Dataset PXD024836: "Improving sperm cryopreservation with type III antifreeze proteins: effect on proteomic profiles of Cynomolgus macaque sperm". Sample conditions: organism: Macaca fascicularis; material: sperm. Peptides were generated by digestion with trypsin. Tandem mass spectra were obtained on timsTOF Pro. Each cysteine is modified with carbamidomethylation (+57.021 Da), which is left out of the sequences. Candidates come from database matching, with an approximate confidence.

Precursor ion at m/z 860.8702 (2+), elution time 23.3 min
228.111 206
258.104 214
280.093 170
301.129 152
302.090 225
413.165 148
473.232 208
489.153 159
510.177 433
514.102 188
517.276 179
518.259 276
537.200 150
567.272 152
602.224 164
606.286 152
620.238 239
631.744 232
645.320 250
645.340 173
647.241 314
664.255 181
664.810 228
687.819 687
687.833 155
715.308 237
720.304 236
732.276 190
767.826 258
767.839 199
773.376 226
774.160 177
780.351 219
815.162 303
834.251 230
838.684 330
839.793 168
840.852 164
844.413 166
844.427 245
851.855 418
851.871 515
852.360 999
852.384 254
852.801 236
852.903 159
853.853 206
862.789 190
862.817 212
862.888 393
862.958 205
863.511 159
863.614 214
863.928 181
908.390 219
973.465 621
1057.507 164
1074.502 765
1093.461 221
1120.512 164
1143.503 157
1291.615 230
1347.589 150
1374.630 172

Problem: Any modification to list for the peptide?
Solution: None to report.

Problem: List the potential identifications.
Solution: WCYHTEAQQGLDGR
Assignment confidence: 99%
Also possible: nothing close

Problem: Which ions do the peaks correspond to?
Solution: b3+ (510.18) | y5+ (517.28) | y11++ (606.29) | y6+ (645.34) | b4+ (647.24) | y12++ (687.82) | y13++ (767.84) | y7+ (773.38) | y8+ (844.43) | parent-H2O++ (851.87) | parent-NH3++ (852.36) | y9+ (973.47) | y10-NH3+ (1057.51) | y10+ (1074.50) | y12+ (1374.63)